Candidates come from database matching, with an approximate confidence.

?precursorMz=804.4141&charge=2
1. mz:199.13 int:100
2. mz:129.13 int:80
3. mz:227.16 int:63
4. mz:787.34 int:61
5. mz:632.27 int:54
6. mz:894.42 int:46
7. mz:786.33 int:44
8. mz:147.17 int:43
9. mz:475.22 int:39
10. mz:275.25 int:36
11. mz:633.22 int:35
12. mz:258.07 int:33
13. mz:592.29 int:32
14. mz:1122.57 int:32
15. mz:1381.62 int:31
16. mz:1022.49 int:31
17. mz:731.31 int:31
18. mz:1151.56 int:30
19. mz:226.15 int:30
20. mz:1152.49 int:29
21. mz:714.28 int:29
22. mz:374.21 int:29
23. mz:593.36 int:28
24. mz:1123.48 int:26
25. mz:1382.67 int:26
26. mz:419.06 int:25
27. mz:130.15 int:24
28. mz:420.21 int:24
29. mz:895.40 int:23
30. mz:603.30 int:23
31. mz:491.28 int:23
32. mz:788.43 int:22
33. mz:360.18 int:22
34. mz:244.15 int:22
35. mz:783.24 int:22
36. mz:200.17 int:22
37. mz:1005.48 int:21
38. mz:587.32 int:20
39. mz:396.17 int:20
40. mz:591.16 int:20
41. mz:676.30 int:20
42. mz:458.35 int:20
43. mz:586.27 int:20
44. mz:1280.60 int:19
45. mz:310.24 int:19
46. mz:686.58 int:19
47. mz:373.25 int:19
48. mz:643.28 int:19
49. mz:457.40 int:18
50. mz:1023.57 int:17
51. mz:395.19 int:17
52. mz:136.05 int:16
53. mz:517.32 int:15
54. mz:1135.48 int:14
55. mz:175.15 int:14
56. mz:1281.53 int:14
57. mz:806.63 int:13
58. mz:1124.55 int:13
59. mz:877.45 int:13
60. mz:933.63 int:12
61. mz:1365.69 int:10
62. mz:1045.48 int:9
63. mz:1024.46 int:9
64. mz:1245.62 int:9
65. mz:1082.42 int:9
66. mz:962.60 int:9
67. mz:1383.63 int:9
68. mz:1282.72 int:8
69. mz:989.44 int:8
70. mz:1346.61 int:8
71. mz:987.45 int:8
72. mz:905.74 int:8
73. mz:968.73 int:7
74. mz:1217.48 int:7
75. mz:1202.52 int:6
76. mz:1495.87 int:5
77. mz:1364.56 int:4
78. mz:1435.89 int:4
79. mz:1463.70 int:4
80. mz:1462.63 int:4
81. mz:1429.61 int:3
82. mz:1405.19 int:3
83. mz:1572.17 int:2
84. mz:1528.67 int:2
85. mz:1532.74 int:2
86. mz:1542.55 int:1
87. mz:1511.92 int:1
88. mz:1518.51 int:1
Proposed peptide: LLTEEQYQQTVQK
How sure: secure, 99%
Other contenders: none close
Molecular formula: C70H114N18O25
Error: -4.1 ppm
Share of listed intensity explained: 46%
Measured neutral mass: 1606.814 Da
Order taken from the database: none
Annotated peaks: {"a2": 199.13, "y1-H2O": 129.13, "b2": 227.16, "y7": 894.42, "y1": 147.17, "y4": 475.22, "y2": 275.25, "y2-NH3": 258.07, "y11": 1381.62, "y8": 1022.49, "y6": 731.31, "y9": 1151.56, "b6": 714.28, "y3": 374.21, "y11 isotope": 1382.67, "y7 isotope": 895.40, "y5": 603.30, "b8": 1005.48, "b5": 586.27, "y10": 1280.60, "b3-H2O": 310.24, "y8 isotope": 1023.57, "Y immonium": 136.05, "y10 isotope": 1281.53, "b7 or y7-NH3": 877.45, "b8-H2O": 987.45, "b10-NH3": 1217.48, "y11-NH3": 1364.56}

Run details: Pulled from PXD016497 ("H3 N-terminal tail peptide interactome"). Species of origin: Xenopus laevis. Enzymatic digestion was performed using trypsin. MS2 spectra: HCD, acquired on Orbitrap Fusion. Expect fragment mass errors of up to 0.5 m/z.